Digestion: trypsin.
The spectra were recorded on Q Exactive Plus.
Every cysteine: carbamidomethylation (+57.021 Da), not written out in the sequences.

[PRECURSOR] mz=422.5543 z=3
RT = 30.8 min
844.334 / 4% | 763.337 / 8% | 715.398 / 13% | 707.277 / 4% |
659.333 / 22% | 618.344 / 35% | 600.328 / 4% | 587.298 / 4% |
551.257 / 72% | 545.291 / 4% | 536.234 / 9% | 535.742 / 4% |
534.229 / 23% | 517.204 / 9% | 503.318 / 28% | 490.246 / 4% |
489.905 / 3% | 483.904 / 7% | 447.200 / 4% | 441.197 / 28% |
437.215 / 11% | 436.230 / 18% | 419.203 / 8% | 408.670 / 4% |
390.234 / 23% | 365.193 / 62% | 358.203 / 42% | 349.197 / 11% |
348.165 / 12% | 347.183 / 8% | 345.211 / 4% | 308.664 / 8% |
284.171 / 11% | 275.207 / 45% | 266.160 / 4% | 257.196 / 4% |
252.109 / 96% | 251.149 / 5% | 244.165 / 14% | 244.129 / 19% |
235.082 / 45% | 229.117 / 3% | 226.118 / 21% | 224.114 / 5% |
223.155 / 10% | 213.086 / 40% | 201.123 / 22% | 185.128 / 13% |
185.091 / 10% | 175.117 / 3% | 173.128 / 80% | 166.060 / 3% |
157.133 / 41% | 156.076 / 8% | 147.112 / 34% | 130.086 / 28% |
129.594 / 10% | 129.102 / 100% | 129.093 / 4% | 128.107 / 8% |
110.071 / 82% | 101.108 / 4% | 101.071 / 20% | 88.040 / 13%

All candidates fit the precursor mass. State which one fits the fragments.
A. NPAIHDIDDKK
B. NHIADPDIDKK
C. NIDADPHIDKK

Option B. Count the b and y ions that match: 4 for A, 12 for B and 5 for C.

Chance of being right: 99%
Annotated peaks: {"imm(D)": 88.040, "imm(K)": 101.108, "imm(H)": 110.071, "y1-H2O": 129.102, "y2-NH3^2": 129.594, "y1-NH3": 130.086, "y1": 147.112, "int IA-CO": 157.133, "int DP-CO": 185.091, "int IA": 185.128, "int DI-CO": 201.123, "int DP": 213.086, "int HI-CO": 223.155, "a2": 224.114, "int DI": 229.117, "b2-NH3": 235.082, "int DK": 244.129, "int HI": 251.149, "b2": 252.109, "y2-H2O": 257.196, "y2": 275.207, "b3-H2O": 347.183, "b3-NH3": 348.165, "y6-H2O^2": 349.197, "y6^2": 358.203, "b3": 365.193, "y3": 390.234, "b4-NH3": 419.203, "b4": 436.230, "int HIAD": 437.215, "int DPDI": 441.197, "y4": 503.318, "b5-NH3": 534.229, "b5": 551.257, "y5": 618.344, "y6": 715.398, "b7": 763.337}